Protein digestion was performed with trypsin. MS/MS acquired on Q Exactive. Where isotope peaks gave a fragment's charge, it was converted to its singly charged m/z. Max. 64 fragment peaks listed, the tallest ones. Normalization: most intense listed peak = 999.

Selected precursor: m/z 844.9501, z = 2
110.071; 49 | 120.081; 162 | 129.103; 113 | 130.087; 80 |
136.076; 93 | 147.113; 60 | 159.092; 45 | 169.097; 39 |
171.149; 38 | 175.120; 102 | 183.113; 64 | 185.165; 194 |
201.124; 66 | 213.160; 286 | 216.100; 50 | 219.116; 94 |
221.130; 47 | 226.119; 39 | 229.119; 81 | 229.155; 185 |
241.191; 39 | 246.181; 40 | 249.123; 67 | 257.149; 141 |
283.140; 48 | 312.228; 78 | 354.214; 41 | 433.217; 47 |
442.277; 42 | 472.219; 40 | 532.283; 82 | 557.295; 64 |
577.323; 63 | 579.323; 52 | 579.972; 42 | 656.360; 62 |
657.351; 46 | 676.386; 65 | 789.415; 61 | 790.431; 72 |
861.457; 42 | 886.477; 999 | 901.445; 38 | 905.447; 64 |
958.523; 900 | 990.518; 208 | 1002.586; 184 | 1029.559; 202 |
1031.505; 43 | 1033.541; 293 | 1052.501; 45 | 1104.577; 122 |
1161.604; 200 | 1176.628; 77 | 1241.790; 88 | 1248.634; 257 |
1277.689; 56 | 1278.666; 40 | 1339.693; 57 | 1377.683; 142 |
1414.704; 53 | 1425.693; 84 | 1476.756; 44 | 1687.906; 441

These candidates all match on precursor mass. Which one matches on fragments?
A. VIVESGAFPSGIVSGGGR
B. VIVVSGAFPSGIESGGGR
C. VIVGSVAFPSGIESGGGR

A: VIVESGAFPSGIVSGGGR. Count of matched b and y ions: 14 for A, 6 for B and 6 for C.

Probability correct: 0.99
Assigned peaks:
175.12	y1+
433.22	y5+
532.28	y6+
789.42	y9+
886.48	y10+
1033.54	y11+
1104.58	y12+
1161.60	y13+
1248.63	y14+
1377.68	y15+
1476.76	y16+
213.16	b2+
312.23	b3+
656.36	b7+
185.17	a2+
201.12	internal VE-CO
216.10	internal SGA
229.12	internal VE
120.08	imm. F